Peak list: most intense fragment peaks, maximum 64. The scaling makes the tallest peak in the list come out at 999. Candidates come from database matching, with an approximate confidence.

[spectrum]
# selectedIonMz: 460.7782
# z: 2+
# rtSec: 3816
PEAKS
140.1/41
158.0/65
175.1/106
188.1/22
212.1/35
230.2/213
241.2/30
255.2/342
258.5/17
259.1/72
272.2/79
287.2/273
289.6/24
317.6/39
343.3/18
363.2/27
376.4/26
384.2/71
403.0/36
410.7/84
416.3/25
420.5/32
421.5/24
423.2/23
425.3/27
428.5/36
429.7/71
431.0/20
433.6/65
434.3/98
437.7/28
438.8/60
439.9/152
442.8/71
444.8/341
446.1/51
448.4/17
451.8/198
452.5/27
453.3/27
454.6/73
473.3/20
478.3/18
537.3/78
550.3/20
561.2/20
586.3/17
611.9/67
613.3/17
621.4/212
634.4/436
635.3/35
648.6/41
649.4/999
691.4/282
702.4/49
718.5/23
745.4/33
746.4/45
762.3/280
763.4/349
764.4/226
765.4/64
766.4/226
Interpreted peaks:
m/z 158.0: y1-17
m/z 175.1: y1
m/z 255.2: y2-17
m/z 259.1: a1
m/z 272.2: y2
m/z 287.2: b1
m/z 343.3: y3
m/z 384.2: b2
m/z 451.8: precursor-18^2
m/z 537.3: y5
m/z 621.4: a5
m/z 634.4: y6
m/z 635.3: y6 13C
m/z 649.4: b5
m/z 718.5: a6
m/z 746.4: b6
Peptide matches:
  [+229.1629]-GPPPAPR - confident
Molecular formula: C39[13C]4H70N11[15N]O10; Calculated monoisotopic mass: 919.5442 Da; Share of listed intensity explained: 46%; Backbone bonds with an ion: 5 of 6; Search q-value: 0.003; Measured neutral mass: 919.542 Da

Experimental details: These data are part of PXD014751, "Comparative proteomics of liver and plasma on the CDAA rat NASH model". Taxonomy: Rattus norvegicus. Recorded for this sample: strain: Han Wistar (RjHan:WI); time: 12 weeks on diet; diet: CDAA and CSAA animals mixed in one TMT plex. Protein cleavage by trypsin. Spectra were recorded on Orbitrap Fusion Lumos using CID fragmentation. Low-resolution MS/MS; allow 0.5 m/z on fragment masses.